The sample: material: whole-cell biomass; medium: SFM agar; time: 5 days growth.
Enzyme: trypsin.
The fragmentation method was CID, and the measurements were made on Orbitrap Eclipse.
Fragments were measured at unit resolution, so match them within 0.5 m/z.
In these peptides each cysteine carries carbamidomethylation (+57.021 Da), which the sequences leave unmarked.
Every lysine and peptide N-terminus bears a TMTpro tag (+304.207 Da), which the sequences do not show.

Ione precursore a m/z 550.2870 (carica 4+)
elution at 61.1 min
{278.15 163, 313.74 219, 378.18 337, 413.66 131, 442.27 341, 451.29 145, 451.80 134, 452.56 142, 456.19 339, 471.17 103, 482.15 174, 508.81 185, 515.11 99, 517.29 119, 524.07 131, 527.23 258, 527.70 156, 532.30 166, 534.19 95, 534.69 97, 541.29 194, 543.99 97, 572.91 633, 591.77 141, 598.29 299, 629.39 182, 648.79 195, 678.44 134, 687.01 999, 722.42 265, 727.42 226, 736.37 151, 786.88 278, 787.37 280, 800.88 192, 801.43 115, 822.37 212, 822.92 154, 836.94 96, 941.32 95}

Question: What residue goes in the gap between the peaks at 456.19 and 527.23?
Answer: That is a gap of 71.04, so it matches alanine (A) (residue mass 71.04).

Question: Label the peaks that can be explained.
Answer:
| m/z | ion |
|---|---|
| 456.19 | y4+ |
| 527.23 | y5+ +A |
| 598.29 | y6+ +A |
| 413.66 | y8++ +VE |
| 941.32 | y9+ +D |
| 471.17 | y9++ |
| 527.70 | y10++ +I |
| 591.77 | y11++ +Q |
| 648.79 | y12++ +N |
| 722.42 | y13++ +F |
| 482.15 | y13+++ |
| 787.37 | y14++ +E |
| 822.37 | y15++ +A |
| 442.27 | b1+ +H |
| 278.15 | b2++ +L |
| 313.74 | b3++ +A |
| 378.18 | b4++ +E |
| 451.80 | b5++ +F |
| 508.81 | b6++ +N |
| 572.91 | b7++ +Q |
| 629.39 | b8++ +I |
| 687.01 | b9++ +D |
| 736.37 | b10++ +V |
| 800.88 | b11++ +E |

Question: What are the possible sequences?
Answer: HLAEFNQIDVEAAGHSR
How sure: high, 99%